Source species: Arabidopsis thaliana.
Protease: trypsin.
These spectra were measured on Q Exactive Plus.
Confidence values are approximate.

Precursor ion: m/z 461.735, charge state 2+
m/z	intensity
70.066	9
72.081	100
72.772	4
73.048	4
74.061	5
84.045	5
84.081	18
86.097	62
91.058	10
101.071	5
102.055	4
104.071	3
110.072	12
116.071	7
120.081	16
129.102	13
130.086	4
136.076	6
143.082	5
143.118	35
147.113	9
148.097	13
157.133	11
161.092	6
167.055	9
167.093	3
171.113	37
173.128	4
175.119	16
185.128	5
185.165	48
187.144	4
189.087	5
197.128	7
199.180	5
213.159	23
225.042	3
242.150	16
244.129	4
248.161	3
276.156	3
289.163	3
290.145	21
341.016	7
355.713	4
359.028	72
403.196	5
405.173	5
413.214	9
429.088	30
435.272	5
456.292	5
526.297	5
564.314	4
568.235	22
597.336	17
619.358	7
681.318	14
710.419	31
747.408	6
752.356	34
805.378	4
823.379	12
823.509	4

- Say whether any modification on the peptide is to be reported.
  Nope.

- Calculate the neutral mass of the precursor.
  921.455 Da, from (m/z − 1.00728) × 2.

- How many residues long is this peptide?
  8 residues.

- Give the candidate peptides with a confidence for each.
  VAALYDDR
Estimated confidence: very high
Alternatives: none close

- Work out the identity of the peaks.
  72.081 → imm(V)
86.097 → imm(L/I)
136.076 → imm(Y)
143.082 → internal AA
143.118 → a2
157.133 → internal AL-CO
171.113 → b2
175.119 → y1
185.128 → internal AL
242.150 → b3
290.145 → y2
403.196 → y7-H2O++
405.173 → y3
568.235 → y4
681.318 → y5
752.356 → y6
805.378 → y7-H2O

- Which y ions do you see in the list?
  y1, y2, y3, y4, y5 and y6.